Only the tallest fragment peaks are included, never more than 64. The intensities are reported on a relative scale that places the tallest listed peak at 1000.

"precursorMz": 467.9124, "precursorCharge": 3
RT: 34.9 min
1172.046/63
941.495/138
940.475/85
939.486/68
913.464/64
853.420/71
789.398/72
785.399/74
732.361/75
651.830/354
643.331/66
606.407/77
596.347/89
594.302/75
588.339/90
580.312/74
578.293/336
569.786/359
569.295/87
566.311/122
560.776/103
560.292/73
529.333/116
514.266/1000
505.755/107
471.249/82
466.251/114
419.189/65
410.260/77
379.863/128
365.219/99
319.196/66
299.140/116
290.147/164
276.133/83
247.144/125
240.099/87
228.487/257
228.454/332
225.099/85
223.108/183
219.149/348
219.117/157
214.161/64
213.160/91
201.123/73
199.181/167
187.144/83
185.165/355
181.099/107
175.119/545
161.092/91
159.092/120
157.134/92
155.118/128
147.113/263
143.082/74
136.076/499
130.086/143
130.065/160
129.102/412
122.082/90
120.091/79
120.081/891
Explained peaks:
ion	m/z
y1	175.119
y2	290.147
y3	419.189
y8(2+)	514.266
y9(2+)	578.293
y10(2+)	651.830
b2	247.144
y6-NH3	785.399
y8-NH3(2+)	505.755
y9-H2O(2+)	569.295
y9-NH3(2+)	569.786
a2	219.149
int. FQ	276.133
Imm-F	120.081
Hits:
1) VFQPQNLREDR (secure)
Chemical formula: C60H96N20O19
Explained intensity: 42%
Backbone bonds with an ion: 6 of 10
Taxon: Homo sapiens
Measured neutral mass: 1400.715 Da
Order not fixed by the main ion series: P4-R8
Likely co-fragmented peptide: VIM(ox)VTGDHPITAK/3 at m/z 466.59, with y1 147.113, b2 213.160, y3 319.196, y5 529.333, b7 732.361, y9 939.486

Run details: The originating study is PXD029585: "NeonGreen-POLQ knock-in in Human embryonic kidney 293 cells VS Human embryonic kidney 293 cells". The specimen is from Homo sapiens. Sample details: strain: HEK-293T; material: nuclear extract; extract: mNeonGreen-Trap immunoprecipitation. Digestion: trypsin. The spectra come from Orbitrap Exploris 480, and fragmentation was by HCD.